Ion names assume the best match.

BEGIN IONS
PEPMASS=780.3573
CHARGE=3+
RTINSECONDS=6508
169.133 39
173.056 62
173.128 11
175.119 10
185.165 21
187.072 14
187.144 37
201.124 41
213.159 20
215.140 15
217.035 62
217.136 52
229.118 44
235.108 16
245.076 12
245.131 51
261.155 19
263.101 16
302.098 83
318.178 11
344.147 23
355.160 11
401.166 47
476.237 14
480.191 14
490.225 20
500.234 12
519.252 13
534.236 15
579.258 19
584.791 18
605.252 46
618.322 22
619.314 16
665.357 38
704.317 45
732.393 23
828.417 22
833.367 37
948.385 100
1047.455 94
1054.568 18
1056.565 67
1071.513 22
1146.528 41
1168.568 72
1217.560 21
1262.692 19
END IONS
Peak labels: 948.385 = y8 | 1047.455 = y9 | 302.098 = b3 | 173.056 = b2 | 401.166 = b4 | 605.252 = y5 | 704.317 = y6 | 229.118 = internal EV | 1146.528 = y10 | 201.124 = internal VT | 187.144 = internal TI-CO | 833.367 = y7 | 344.147 = y6-NH3^2 | 828.417 = b9 | 1217.560 = y11 | 490.225 = y4 | 261.155 = y2 | 235.108 = internal YA | 215.140 = internal TI | 500.234 = b5 | 245.076 = internal DE | 173.128 = internal VT-CO
Match: GDEVVTIGGMYAVVDEVDNDNK
Confidence: 90%
Mass error: -5.7 ppm | Bond coverage: 14 of 21 | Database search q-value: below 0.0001 | Measured neutral mass: 2338.050 Da

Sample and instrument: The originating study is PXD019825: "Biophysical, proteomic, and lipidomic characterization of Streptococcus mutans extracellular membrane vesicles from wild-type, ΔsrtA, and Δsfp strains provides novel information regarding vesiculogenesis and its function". Sample organism: Streptococcus mutans serotype C. The sample: material: cytoplasmic membrane; medium: Terleckyj defined medium; genotype: srtA deletion. The protease used was trypsin. Tandem mass spectra were obtained on Q Exactive HF.